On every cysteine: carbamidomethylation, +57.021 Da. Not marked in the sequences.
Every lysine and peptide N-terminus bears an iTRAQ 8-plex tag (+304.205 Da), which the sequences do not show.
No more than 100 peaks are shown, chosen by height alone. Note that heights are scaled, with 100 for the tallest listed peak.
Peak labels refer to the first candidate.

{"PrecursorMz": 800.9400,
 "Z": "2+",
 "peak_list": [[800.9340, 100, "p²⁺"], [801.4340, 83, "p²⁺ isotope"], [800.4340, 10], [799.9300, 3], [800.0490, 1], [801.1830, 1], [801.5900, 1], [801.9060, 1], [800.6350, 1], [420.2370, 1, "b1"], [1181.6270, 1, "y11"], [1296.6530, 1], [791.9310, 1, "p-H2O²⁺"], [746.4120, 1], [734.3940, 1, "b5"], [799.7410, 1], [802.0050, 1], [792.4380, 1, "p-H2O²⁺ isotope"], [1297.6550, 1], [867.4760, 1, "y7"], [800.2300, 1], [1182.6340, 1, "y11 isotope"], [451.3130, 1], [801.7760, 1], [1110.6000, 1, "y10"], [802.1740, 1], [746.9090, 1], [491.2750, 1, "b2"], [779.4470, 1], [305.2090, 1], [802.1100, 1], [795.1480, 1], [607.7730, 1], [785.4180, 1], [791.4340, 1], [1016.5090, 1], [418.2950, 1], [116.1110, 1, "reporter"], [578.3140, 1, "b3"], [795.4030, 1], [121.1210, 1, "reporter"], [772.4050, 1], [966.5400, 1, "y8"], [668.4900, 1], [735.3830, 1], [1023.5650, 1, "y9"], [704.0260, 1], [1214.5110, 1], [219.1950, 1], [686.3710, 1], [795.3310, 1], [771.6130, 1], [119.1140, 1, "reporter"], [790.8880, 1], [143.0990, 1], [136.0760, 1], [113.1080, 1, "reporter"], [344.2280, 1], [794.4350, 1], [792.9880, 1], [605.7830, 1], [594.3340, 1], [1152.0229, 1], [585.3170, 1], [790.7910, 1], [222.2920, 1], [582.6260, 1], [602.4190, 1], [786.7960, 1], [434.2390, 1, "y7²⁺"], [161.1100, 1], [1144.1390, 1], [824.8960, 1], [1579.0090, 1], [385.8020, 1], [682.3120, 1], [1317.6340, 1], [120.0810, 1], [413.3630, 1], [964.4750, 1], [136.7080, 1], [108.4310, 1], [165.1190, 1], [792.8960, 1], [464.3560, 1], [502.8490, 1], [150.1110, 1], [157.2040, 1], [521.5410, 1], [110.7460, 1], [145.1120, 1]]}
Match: DASGVPTFLFSR
How sure: 90%
Alternative assignments: n/a
Modifications: only the fixed ones
Chemical formula: C66[13C]7H113N18[15N]O21
Error: +5.7 ppm
Explained intensity: 85%
Protein's organism: Phaeodactylum tricornutum
Order not fixed by the main ion series: P6-R12

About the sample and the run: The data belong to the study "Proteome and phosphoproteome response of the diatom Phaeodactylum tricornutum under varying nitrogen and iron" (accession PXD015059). The sample material stems from Phaeodactylum tricornutum. The sample: material: cells. The digesting enzyme was trypsin. Spectra were acquired on LTQ Orbitrap Velos.